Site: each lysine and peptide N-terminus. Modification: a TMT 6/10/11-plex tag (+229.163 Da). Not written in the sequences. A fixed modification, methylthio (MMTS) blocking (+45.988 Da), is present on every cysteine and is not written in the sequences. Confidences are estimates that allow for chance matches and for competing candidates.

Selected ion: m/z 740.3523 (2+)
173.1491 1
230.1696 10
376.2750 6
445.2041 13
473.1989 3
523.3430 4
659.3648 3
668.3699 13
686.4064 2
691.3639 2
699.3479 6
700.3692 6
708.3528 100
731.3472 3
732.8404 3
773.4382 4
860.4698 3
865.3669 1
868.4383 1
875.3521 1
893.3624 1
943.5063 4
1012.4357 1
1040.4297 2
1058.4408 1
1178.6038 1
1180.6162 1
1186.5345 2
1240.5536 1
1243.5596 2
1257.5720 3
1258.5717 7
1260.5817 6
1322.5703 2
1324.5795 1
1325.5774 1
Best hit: Y(ph)M(ox)SSYFK, very high
Modified residues: phosphorylation on Y1 and oxidation on M2
Calculated mass: 1478.6923 Da
Share of listed intensity explained: 70%
Source protein: Nebulin (Neb, A0A571BF58)
Residues: 5702-5708
Order not shown by the fragments: none
Marked peaks:
708.35,precursor-CH4SO++
445.20,a1+
230.17,whole tag
376.28,y1+
943.51,y6-CH4SO+
773.44,y4+
523.34,y2+
731.35,precursor-H2O++
473.20,b1+
860.47,y5+
686.41,y3+
1040.43,b6-CH4SO+
691.36,precursor-H3PO4++
893.36,b5-CH4SO+

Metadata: The sample material stems from Mus musculus. Recorded for this sample: strain: C57BL/6J; material: quadriceps muscle; extract: TiO2 phosphopeptide enrichment (acetyl-lysine flow-through); sex: female; mixed groups: young, aged, aged + Corylin, pooled reference. Enzyme used for proteolysis: trypsin. Recorded on Orbitrap Fusion Lumos.